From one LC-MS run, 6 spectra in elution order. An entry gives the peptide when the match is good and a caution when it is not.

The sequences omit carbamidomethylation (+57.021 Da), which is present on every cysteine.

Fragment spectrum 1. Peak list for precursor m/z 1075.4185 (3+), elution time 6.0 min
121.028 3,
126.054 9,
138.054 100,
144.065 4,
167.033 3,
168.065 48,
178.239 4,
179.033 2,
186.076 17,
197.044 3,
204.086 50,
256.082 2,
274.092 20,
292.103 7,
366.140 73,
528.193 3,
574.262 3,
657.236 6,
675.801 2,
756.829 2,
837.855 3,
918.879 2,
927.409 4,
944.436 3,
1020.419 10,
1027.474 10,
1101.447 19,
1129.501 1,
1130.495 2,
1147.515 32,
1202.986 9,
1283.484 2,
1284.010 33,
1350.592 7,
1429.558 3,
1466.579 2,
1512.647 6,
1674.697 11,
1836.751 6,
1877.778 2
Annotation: none
Proposed sequence: unknown

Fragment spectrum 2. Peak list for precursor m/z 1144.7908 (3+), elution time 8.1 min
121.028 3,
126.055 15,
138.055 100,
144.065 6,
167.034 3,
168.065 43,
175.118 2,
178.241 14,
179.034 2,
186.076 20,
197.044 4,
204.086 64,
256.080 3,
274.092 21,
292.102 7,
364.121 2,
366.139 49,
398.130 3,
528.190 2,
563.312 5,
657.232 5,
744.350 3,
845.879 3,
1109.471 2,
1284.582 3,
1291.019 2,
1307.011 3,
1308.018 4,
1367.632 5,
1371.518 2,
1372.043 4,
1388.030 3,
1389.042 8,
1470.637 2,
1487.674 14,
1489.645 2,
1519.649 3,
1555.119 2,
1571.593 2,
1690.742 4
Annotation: 175.118 = y1, 563.312 = y5, 138.055 = HexNAc fragment oxonium, 144.065 = HexNAc fragment oxonium, 168.065 = HexNAc-2H2O oxonium, 186.076 = HexNAc-H2O oxonium, 204.086 = HexNAc oxonium, 274.092 = NeuAc-H2O oxonium, 292.102 = NeuAc oxonium, 366.139 = HexHexNAc oxonium, 528.190 = Hex2HexNAc oxonium, 657.232 = HexHexNAcNeuAc oxonium, 744.350 = Y1^2, 845.879 = Y2^2, 1487.674 = Y1
Proposed sequence: YKNNSDISSTR with an N-glycan of about 2148 Da, composition not settled, good

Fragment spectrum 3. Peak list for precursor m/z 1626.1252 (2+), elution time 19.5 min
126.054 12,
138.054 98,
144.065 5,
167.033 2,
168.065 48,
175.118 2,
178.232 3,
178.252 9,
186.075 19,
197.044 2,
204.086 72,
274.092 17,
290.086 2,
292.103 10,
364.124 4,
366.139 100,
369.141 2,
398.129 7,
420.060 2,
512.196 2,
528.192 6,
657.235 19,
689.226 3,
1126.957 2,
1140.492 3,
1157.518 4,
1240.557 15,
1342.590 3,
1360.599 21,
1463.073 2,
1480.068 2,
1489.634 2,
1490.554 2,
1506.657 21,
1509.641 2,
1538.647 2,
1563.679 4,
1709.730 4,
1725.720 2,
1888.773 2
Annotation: none
Proposed sequence: unassigned

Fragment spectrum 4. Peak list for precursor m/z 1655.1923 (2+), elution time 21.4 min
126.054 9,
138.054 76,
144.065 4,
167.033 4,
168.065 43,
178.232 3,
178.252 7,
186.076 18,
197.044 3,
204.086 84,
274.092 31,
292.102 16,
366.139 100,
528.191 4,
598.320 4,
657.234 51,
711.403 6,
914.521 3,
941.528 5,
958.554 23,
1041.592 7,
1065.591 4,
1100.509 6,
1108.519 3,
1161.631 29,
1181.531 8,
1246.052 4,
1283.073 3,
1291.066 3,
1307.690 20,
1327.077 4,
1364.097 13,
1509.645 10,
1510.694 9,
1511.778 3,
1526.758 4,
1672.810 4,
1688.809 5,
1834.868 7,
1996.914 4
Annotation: 598.320 = b6, 711.403 = b7, 138.054 = HexNAc fragment oxonium, 144.065 = HexNAc fragment oxonium, 168.065 = HexNAc-2H2O oxonium, 186.076 = HexNAc-H2O oxonium, 204.086 = HexNAc oxonium, 274.092 = NeuAc-H2O oxonium, 292.102 = NeuAc oxonium, 366.139 = HexHexNAc oxonium, 528.191 = Hex2HexNAc oxonium, 657.234 = HexHexNAcNeuAc oxonium, 958.554 = Y0, 1161.631 = Y1, 1307.690 = Y1+Fuc, 1526.758 = Y3, 1688.809 = Y4
Proposed sequence: TPLTAN[Glycan:HexNAc4Hex5Fuc1NeuAc2]ITK, good
Monoisotopic mass: 3308.3799 Da | Precursor mass error: -3.0 ppm | Backbone bonds with an ion: 2 of 8 | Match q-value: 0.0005

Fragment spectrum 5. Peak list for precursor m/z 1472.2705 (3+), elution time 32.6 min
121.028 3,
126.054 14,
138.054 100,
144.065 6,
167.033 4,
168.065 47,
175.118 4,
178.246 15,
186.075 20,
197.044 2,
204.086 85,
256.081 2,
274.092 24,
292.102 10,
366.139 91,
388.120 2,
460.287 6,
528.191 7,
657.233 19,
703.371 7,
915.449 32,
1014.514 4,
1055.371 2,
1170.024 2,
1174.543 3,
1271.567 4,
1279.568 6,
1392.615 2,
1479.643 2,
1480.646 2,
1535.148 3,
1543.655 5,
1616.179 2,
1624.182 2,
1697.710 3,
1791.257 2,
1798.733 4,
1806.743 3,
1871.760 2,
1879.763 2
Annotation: 175.118 = y1, 460.287 = y4, 703.371 = y6, 915.449 = y8, 1014.514 = y9, 1174.543 = y10, 1392.615 = y12, 1479.643 = y13, 1879.763 = b17, 138.054 = HexNAc fragment oxonium, 144.065 = HexNAc fragment oxonium, 168.065 = HexNAc-2H2O oxonium, 186.075 = HexNAc-H2O oxonium, 204.086 = HexNAc oxonium, 274.092 = NeuAc-H2O oxonium, 292.102 = NeuAc oxonium, 366.139 = HexHexNAc oxonium, 528.191 = Hex2HexNAc oxonium, 657.233 = HexHexNAcNeuAc oxonium, 1170.024 = Y0^2, 1271.567 = Y1^2, 1535.148 = Y4^2, 1616.179 = Y5^2, 1480.646 = y13 13C
Proposed sequence: GLTFQQNASSMCVPDQDTAIR carrying about 2076 Da of N-glycan of unsettled composition, good

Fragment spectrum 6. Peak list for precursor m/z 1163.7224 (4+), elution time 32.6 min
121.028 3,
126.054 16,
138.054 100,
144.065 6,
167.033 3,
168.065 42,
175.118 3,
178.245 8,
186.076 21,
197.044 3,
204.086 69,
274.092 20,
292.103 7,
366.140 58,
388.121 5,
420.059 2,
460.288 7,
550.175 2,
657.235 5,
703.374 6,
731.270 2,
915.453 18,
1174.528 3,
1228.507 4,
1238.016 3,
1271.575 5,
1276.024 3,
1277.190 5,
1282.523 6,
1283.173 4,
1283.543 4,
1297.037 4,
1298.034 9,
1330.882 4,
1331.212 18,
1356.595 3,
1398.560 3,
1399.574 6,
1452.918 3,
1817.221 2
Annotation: none
Proposed sequence: no confident match

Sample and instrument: Organism(s): Homo sapiens. Sample details: material: blood plasma, purified IgG; clinical group: benign prostatic hyperplasia; extract: HILIC N-glycopeptide enrichment. Digestion: trypsin. Tandem mass spectra were obtained on Orbitrap Fusion Lumos by means of HCD fragmentation.